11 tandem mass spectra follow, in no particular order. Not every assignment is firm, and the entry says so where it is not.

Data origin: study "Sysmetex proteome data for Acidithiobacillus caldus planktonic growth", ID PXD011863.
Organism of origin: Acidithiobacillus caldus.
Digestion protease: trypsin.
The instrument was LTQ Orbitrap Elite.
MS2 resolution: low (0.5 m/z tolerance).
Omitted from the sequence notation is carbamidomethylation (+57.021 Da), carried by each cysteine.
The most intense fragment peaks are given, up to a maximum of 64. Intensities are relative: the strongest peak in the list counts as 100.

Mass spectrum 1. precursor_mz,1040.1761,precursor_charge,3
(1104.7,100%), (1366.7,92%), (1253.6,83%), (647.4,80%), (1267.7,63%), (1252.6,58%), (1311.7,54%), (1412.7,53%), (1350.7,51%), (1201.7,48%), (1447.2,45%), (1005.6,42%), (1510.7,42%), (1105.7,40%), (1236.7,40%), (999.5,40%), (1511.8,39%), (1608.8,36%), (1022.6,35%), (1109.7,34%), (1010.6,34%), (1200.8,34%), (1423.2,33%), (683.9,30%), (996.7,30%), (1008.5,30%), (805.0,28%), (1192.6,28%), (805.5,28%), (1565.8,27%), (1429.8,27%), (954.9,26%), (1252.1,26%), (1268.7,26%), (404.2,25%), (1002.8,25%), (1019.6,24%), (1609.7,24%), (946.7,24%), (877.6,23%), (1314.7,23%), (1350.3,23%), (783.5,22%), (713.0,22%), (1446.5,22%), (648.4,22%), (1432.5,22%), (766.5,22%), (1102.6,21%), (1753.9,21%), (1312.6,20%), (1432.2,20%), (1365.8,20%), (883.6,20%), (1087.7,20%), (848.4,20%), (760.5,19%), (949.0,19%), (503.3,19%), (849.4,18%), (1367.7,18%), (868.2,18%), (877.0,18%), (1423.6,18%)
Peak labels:
647.4  y6
760.5  y7 +I
946.7  y9 +DA
1109.7  y10 +Y
1311.7  y12 +SD
1412.7  y13 +T
1511.8  y14 +V
1608.8  y15 +P
848.4  y16++ +S
877.0  y17++ +G
1192.6  y23++
1432.2  y27++
954.9  y27+++
503.3  b10++
1104.7  b11 +V
1267.7  b12 +Y
1366.7  b13 +V
683.9  b13++
1510.7  b15 +GS
1236.7  b24++
1350.3  b26++ +NL
868.2  y17-H2O++
996.7  b20-H2O++
1005.6  b10 or b20++
648.4  y6 isotope
1105.7  b11 isotope
1268.7  b12 isotope
1312.6  y12 isotope
1367.7  b13 isotope
1609.7  y15 isotope
Plausible peptides: {"[Carbamyl]-GGVPMIHGNVVYVGSPVTSDYDAINLDTGK": "25%", "none of these": "75%"}

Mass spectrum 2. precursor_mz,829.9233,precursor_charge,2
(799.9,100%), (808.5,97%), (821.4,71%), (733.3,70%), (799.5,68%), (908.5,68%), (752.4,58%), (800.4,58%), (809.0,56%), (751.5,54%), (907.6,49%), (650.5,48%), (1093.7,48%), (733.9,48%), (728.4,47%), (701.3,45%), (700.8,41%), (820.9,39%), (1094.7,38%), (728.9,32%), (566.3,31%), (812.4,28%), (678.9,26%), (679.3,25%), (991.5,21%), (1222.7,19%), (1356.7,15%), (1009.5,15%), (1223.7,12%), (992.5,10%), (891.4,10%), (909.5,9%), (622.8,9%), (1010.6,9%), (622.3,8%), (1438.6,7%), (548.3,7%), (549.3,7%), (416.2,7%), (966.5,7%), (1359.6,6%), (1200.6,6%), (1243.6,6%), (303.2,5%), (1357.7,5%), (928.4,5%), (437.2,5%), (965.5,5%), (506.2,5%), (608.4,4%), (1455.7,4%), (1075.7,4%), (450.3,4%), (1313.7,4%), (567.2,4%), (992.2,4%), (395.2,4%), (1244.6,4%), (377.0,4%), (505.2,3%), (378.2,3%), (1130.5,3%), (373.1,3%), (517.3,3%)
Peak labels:
303.2  y3 +VGK
416.2  y4 +L
650.5  y6 +PH
751.5  y7 +T
907.6  y9 +GV
1093.7  y10 +W
1222.7  y11 +E
1359.6  y12 +H
437.2  b3 +[Carbamyl]-QQH
566.3  b4 +E
752.4  b5 +W
908.5  b7 +GV
1009.5  b8 +T
1243.6  b10 +PH
622.3  b10++
1356.7  b11 +L
678.9  b11++
1455.7  b12 +V
728.4  b12++
1075.7  y10-H2O
548.3  b4-H2O
891.4  b7-NH3
991.5  b8-H2O
1438.6  b12-NH3
820.9  precursor-H2O++
567.2  b4 isotope
909.5  b7 isotope
1010.6  b8 isotope
1094.7  y10 isotope
1223.7  y11 isotope
1244.6  b10 isotope
1357.7  b11 isotope
Plausible peptides: {"[Carbamyl]-QQHEWGVTPHLVGK": "80%", "none of these": "20%"}

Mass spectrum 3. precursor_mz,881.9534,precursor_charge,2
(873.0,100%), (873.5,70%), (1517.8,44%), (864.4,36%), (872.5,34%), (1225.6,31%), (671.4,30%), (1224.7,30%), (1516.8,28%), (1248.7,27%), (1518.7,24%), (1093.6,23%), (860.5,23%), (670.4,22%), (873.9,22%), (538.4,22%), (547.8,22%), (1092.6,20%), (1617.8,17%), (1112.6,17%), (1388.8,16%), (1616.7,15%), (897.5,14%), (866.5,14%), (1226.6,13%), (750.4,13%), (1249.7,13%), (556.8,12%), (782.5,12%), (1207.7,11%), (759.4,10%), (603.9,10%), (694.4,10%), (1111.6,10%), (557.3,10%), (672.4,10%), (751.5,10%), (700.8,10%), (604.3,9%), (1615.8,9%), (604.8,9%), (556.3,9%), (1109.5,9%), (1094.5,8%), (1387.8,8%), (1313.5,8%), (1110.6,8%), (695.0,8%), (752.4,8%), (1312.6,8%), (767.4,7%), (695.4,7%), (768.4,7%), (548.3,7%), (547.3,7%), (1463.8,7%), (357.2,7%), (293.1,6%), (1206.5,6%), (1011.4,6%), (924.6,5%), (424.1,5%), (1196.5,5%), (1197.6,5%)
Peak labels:
538.4  y4
866.5  y7 +NTI
1092.6  y9 +PE
1206.5  y10 +N
603.9  y10++
357.2  b3 +RQ[Deamidated]A
557.3  b5 +VT
671.4  b6 +N
768.4  b7 +P
897.5  b8 +E
1011.4  b9 +N
1112.6  b10 +T
556.8  b10++
1225.6  b11 +I
1388.8  b12 +Y
1517.8  b13 +E
759.4  b13++
1616.7  b14 +V
1207.7  b11-H2O
750.4  b7-H2O or b13-H2O++
873.0  precursor-H2O++
672.4  b6 isotope
1226.6  b11 isotope
1518.7  b13 isotope
1617.8  b14 isotope
Plausible peptides: {"RQ[Deamidated]AVTNPENTIYEVK": "90%"}
Modified residues: deamidation on Q2
Calculated mass: 1761.8897 Da

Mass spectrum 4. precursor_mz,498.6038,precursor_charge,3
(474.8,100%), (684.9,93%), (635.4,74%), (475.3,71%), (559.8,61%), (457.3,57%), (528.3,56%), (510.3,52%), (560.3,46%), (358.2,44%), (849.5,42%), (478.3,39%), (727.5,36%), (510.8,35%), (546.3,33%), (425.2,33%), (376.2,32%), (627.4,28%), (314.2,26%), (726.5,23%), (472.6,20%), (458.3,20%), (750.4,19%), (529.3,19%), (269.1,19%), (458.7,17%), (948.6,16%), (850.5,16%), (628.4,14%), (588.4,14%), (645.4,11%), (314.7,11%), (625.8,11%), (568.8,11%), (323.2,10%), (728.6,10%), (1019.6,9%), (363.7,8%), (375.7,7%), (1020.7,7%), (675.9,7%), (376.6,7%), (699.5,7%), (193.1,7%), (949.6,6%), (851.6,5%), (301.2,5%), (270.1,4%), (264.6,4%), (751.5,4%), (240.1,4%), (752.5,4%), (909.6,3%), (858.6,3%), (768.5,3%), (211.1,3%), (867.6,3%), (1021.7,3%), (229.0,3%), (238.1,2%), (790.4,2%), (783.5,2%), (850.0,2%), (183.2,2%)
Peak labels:
301.2  y3 +N[Ammonia-loss]GK
358.2  y4 +G
457.3  y5 +V
528.3  y6 +A
627.4  y7 +V
314.2  y7++
726.5  y8 +V
363.7  y8++
768.5  b7
867.6  b8 +V
568.8  b11++ +VAV
240.1  b2-H2O
750.4  b7-H2O
375.7  b7-H2O++
849.5  b8-H2O
425.2  b8-H2O++
948.6  b9-H2O
474.8  b9-H2O++
1019.6  b10-H2O
559.8  b11-H2O++
588.4  b12-H2O++
510.3  y6-H2O or b10-H2O++
458.3  y5 isotope
529.3  y6 isotope
628.4  y7 isotope
751.5  b7-H2O isotope
949.6  b9-H2O isotope
1020.7  b10-H2O isotope
Plausible peptides: {"EKPVQGEVVAVGN[Ammonia-loss]GK": "75%", "none of these": "25%"}

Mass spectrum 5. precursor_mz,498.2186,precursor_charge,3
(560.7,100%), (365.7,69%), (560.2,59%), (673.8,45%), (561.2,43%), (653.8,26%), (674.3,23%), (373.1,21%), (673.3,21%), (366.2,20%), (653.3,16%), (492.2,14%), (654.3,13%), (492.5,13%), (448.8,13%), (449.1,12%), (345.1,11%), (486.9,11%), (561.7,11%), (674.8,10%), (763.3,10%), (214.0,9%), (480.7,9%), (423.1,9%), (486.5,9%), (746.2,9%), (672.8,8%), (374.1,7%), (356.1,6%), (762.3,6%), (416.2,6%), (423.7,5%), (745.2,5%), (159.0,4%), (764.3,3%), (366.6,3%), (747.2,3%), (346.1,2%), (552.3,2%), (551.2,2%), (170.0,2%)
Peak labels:
416.2  y4
673.3  y6 +RT
365.7  y7++ +G
423.1  y8++ +D
480.7  y9++ +N[Deamidated]
560.7  y10++ +C
653.8  y11++ +W
373.1  b2 +WW
763.3  b5 +CN[Deamidated]D
745.2  b5-H2O
746.2  b5-NH3
345.1  a2
492.2  precursor-H2O+++
374.1  b2 isotope
747.2  b5-NH3 isotope
764.3  b5 isotope
Plausible peptides: {"WWCN[Deamidated]DGRTPGSR": "90%"}
Modified residues: deamidation on N4
Calculated mass: 1491.6313 Da

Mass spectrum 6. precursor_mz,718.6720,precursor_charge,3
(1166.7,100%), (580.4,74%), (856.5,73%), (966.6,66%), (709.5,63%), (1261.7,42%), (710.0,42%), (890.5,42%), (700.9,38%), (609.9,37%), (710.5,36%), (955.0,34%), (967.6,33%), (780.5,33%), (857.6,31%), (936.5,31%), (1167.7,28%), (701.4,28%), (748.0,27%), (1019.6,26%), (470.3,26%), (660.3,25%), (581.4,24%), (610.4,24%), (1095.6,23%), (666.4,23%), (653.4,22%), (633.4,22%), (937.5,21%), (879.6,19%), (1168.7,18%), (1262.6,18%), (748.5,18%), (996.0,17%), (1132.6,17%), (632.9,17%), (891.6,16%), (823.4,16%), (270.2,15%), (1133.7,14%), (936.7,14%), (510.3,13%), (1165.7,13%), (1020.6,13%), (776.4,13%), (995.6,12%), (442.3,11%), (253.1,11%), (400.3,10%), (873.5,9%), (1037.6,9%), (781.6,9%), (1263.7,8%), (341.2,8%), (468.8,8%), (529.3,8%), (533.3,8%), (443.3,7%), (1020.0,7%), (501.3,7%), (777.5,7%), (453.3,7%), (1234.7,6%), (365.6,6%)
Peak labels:
533.3  y5
776.4  y7 +DQ
890.5  y8 +N
609.9  y11++ +TQV
666.4  y12++ +I
529.3  b5
660.3  b6 +M
823.4  b7 +Y
936.5  b8 +I
468.8  b8++
1037.6  b9 +T
1165.7  b10 +Q
632.9  b11++ +V
955.0  b17++
873.5  y8-NH3
510.3  b9-H2O++
995.6  b18-H2O++
501.3  a5
777.5  y7 isotope
891.6  y8 isotope
Plausible peptides: {"VEN[Deamidated]GQMYITQVNDQGETVK": "75%", "VENGQ[Deamidated]MYITQVNDQGETVK": "25%"}

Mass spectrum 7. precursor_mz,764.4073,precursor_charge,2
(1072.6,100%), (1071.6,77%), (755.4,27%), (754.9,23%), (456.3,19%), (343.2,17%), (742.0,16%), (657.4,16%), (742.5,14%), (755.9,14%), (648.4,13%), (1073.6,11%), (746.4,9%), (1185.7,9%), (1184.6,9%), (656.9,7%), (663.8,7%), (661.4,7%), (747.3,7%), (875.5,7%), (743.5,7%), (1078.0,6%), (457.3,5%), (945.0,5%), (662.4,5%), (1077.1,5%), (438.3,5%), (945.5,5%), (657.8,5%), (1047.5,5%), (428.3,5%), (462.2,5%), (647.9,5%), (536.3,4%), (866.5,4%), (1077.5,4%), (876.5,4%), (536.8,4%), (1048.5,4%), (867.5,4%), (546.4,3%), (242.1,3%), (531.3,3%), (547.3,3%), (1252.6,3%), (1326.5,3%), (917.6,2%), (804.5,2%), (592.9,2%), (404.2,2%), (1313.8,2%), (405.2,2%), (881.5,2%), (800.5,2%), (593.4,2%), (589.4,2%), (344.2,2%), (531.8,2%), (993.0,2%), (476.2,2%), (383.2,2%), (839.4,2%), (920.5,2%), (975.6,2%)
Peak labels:
476.2  y4
547.3  y5 +A
662.4  y6 +D
975.6  y9 +VDV
1072.6  y10 +P
536.8  y10++
1185.7  y11 +L
593.4  y11++
1313.8  y12 +Q
657.4  y12++
343.2  b3 +TIQ
456.3  b4 +L
866.5  b8
1252.6  b12
648.4  y12-H2O++
438.3  b4-H2O
536.3  b5-NH3
428.3  a4
755.4  precursor-H2O++
457.3  b4 isotope
1073.6  y10 isotope
Plausible peptides: {"TIQLPVDVDAAQ[Deamidated]TR": "90%"}
Modified residues: deamidation on Q12
Calculated mass: 1526.7940 Da

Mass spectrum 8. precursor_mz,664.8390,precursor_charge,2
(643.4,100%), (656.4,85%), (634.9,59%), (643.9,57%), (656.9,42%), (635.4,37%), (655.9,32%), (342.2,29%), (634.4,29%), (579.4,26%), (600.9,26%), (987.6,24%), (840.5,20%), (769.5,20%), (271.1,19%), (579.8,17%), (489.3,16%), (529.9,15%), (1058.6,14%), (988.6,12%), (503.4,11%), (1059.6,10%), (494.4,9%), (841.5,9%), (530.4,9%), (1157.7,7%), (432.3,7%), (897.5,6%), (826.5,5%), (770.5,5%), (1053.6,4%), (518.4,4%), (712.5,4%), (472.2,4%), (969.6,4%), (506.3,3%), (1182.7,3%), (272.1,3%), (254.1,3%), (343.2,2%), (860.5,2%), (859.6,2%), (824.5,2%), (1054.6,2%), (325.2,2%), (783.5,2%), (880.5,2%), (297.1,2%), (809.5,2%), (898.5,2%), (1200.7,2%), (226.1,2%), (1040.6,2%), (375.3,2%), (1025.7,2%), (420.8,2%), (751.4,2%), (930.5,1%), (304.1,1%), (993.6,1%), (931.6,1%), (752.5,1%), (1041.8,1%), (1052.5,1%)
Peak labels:
432.3  y3 +REK
503.4  y4 +A
769.5  y6 +EH
840.5  y7 +A
987.6  y8 +F
494.4  y8++
1058.6  y9 +A
529.9  y9++
1157.7  y10 +V
579.4  y10++
271.1  b2 +[Carbamyl]-QV
342.2  b3 +A
489.3  b4 +F
826.5  b7 +AEH
897.5  b8 +A
1053.6  b9 +R
1182.7  b10 +E
751.4  y6-H2O
969.6  y8-H2O
1040.6  y9-H2O
254.1  b2-NH3
325.2  b3-NH3
472.2  b4-NH3
880.5  b8-NH3
655.9  precursor-H2O++
770.5  y6 isotope
841.5  y7 isotope
898.5  b8 isotope
988.6  y8 isotope
1054.6  b9 isotope
1059.6  y9 isotope
Plausible peptides: {"[Carbamyl]-QVAFAEHAREK": "85%", "none of these": "15%"}
Modified residues: carbamylation on the N-terminus
Calculated mass: 1327.6633 Da

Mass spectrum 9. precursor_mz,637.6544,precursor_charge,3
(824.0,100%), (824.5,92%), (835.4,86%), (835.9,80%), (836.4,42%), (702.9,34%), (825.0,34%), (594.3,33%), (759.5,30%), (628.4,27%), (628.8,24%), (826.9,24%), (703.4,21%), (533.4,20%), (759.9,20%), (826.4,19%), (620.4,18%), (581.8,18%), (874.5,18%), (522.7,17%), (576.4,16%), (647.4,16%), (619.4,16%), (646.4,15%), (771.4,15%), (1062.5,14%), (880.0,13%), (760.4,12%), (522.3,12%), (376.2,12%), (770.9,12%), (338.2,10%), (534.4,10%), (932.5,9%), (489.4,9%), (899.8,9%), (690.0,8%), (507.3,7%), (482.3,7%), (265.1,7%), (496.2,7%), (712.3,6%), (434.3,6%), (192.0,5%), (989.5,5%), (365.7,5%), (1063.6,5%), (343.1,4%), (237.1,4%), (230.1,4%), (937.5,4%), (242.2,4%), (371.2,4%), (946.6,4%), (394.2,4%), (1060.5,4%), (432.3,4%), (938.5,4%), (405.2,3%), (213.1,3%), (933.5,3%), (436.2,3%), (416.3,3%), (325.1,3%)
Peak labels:
436.2  y4
533.4  y5 +P
932.5  y8 +QRD
581.8  y10++ +ET
646.4  y11++ +Q[Deamidated]
702.9  y12++ +L
759.5  y13++ +L
824.0  y14++ +E
265.1  b2 +YT
394.2  b3 +E
507.3  b4 +L
620.4  b5 +L
690.0  b11++
376.2  b3-H2O
489.4  b4-H2O
237.1  a2
933.5  y8 isotope
Plausible peptides: {"YTELLQ[Deamidated]ETQRDPAFAK": "85%", "YTELLQETQ[Deamidated]RDPAFAK": "10%"}
Modified residues: deamidation on Q6
Calculated mass: 1909.9422 Da

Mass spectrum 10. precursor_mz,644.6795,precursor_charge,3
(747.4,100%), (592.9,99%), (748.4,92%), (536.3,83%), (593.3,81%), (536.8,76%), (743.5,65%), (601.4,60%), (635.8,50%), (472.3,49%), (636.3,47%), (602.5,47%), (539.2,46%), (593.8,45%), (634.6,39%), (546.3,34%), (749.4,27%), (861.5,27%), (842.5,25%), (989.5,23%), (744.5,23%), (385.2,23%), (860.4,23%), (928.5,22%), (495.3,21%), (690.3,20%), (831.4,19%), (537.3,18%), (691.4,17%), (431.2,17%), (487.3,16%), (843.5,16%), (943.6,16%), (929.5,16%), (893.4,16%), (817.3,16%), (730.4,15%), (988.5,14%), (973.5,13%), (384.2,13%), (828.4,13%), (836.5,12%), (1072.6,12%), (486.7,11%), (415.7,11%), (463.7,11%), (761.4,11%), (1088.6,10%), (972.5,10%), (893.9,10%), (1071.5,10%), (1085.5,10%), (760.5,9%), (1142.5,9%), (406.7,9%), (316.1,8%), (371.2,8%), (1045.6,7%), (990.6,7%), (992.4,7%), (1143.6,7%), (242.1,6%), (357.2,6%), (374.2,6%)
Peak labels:
690.3  y6
747.4  y7 +G
374.2  y7++
860.4  y8 +L
989.5  y9 +Q[Deamidated]
495.3  y9++
1088.6  y10 +V
861.5  y16++
743.5  b7
943.6  b9 +TV
472.3  b9++
1072.6  b10 +Q[Deamidated]
536.8  b10++
593.3  b11++ +L
893.4  b17++
242.1  y2-H2O
357.2  y3-H2O
730.4  y7-NH3
842.5  y8-H2O
744.5  b7 isotope
843.5  y8-H2O isotope
990.6  y9 isotope
Plausible peptides: {"IPAHNLPTVQ[Deamidated]LGNSNDLK": "90%"}
Modified residues: deamidation on Q10
Calculated mass: 1931.0112 Da

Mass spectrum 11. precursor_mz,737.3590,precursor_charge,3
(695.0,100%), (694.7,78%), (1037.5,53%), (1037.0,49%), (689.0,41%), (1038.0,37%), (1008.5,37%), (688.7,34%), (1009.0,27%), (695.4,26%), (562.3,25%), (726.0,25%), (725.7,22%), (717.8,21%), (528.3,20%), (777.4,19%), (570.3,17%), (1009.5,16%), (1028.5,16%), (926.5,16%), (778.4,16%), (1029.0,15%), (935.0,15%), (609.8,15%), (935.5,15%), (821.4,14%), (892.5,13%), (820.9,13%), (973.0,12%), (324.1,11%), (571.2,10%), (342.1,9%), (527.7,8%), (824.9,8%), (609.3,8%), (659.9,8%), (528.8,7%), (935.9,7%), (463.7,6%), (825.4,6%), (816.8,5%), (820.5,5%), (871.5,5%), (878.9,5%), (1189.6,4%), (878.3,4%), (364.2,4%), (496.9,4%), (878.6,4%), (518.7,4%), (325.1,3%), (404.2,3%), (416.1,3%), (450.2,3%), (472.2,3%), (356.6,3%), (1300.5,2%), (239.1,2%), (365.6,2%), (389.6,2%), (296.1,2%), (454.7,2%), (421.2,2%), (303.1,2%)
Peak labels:
303.1  y2 +RK
404.2  y3 +T
562.3  y5 +GT
778.4  y7 +SQ[Deamidated]
892.5  y8 +N
821.4  y14++
878.3  y15++ +D
935.0  y16++ +I
1008.5  y17++ +F
1037.5  y18++ +G
342.1  b3 +HGF
570.3  b5 +ID
926.5  b8 +RAE
463.7  b8++
527.7  b9++ +Q
609.3  b10++ +Y
659.9  b11++ +T
824.9  b14++ +NSQ[Deamidated]
689.0  b18+++
324.1  b3-H2O
518.7  b9-H2O++
1028.5  y18-NH3++ or y18-H2O++
Plausible peptides: {"HGFIDRAEQYTNSQ[Deamidated]GTTRK": "70%", "HGFIDRAEQYTN[Deamidated]SQGTTRK": "25%"}